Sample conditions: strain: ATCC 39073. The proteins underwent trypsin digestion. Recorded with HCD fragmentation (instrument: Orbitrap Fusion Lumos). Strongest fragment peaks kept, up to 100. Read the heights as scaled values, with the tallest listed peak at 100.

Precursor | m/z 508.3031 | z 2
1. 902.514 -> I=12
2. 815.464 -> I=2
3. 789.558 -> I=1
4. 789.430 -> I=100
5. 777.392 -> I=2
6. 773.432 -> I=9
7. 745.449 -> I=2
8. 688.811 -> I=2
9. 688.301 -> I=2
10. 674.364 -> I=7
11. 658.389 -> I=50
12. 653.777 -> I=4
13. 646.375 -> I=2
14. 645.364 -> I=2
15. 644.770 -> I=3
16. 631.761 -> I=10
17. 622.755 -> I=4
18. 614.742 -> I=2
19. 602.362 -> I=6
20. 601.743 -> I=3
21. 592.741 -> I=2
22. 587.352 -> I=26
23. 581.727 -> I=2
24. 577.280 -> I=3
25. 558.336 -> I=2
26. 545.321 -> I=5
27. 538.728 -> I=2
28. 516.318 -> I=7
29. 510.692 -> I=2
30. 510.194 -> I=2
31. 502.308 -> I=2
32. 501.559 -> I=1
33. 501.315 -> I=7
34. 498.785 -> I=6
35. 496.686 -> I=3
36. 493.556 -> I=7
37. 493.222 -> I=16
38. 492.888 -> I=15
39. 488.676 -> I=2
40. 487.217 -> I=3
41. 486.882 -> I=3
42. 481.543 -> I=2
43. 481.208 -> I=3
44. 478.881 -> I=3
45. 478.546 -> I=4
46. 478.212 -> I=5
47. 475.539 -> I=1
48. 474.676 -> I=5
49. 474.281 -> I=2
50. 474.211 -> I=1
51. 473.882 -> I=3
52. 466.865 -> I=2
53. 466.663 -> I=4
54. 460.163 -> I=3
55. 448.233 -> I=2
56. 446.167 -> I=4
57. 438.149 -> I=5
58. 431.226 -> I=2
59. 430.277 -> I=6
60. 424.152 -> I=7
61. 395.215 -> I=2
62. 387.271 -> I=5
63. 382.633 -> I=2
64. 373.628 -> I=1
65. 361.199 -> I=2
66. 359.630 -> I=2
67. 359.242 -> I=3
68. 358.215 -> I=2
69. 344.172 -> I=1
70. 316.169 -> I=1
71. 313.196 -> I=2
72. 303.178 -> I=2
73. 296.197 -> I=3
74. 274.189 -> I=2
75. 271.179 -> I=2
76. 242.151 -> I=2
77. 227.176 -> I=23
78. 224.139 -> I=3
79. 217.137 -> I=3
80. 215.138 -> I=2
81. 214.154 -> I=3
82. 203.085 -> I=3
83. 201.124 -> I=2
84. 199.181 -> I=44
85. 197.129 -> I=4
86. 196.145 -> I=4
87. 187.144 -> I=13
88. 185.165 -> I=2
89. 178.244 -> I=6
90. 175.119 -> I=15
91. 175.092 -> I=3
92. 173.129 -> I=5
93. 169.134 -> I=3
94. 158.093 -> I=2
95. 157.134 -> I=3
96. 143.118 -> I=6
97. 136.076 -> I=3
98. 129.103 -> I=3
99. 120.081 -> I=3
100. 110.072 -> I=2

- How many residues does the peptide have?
  The peptide is 9 residues long.

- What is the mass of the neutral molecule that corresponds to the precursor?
  Computed: 1014.592 Da. Method: (m/z − 1.00728) × 2.

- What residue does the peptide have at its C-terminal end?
  R (arginine).

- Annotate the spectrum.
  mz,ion
175.119,y1 +R
274.189,y2 +V
387.271,y3 +L
516.318,y4 +E
587.352,y5 +A
658.389,y6 +A
789.430,y7 +M
395.215,y7++
902.514,y8 +L
227.176,b2 +LL
358.215,b3 +M
158.093,y1-NH3
199.181,a2
175.092,int MA-CO
203.085,int MA
316.169,int LMA

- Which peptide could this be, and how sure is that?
  1. LLMAAELVR, probability 0.99

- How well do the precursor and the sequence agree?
  The computed m/z is 508.3021; the error is therefore +2.0 ppm.

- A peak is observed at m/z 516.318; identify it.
  m/z 516.318 is due to y4, that is, the last 4 residues (ELVR), charge 1+.